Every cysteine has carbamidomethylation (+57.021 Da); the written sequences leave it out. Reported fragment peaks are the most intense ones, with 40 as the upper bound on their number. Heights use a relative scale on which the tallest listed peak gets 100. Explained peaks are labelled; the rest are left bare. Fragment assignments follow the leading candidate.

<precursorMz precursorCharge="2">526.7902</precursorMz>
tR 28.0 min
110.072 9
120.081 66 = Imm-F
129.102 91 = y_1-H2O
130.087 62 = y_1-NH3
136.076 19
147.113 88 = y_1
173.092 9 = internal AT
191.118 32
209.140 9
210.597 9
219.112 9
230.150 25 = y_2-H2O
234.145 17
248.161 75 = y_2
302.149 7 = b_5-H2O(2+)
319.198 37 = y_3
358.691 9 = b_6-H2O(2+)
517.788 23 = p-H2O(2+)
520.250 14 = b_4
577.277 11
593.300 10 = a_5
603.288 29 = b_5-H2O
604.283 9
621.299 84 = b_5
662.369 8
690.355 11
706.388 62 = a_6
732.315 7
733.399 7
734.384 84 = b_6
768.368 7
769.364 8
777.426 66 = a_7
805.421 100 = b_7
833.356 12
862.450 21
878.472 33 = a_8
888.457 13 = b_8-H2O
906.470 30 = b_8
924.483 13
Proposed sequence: RESFTIATK (prob. 0.99)
Precursor mass error: -0.3 ppm
Intensity explained: 82%
Bond coverage: 5 of 8
Species: Clostridioides difficile
Precursor neutral mass: 1051.566 Da

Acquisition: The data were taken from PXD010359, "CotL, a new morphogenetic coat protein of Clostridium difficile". This sample is of Clostridioides difficile 630 origin. The sample: strain: 630; material: spores; extract: total spore proteins, urea 8 M. Digestion protease: trypsin. The peptide ions were fragmented by HCD; the mass spectrometer was Q Exactive HF.